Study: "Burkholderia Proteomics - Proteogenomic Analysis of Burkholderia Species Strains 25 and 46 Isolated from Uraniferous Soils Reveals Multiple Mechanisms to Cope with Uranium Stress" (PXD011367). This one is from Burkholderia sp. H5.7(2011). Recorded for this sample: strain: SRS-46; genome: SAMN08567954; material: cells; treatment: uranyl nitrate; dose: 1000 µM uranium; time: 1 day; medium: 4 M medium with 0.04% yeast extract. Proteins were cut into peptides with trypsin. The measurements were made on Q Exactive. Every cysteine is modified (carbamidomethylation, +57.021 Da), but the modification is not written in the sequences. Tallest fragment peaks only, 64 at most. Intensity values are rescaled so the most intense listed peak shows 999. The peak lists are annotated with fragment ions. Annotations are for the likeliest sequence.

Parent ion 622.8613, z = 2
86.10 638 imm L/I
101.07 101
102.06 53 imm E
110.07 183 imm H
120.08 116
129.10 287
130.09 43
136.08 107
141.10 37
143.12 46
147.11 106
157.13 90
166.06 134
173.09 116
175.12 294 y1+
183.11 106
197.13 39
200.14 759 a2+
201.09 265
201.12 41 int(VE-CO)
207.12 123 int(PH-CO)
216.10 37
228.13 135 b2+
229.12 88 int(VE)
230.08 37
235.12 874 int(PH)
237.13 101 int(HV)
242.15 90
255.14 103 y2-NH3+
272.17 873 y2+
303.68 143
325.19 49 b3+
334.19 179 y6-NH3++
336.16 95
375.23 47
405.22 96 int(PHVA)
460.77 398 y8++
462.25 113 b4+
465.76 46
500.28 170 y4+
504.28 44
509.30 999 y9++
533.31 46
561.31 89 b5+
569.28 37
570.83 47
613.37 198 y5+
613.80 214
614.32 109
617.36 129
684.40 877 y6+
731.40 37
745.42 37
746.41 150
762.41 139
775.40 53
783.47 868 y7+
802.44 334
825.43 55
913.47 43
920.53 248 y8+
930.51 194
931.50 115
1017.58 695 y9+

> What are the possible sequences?
  NLPHVAIVEPR	secure

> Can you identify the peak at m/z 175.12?
Assignment for m/z 175.12: y1+, i.e. the last residue (R), charge 1+.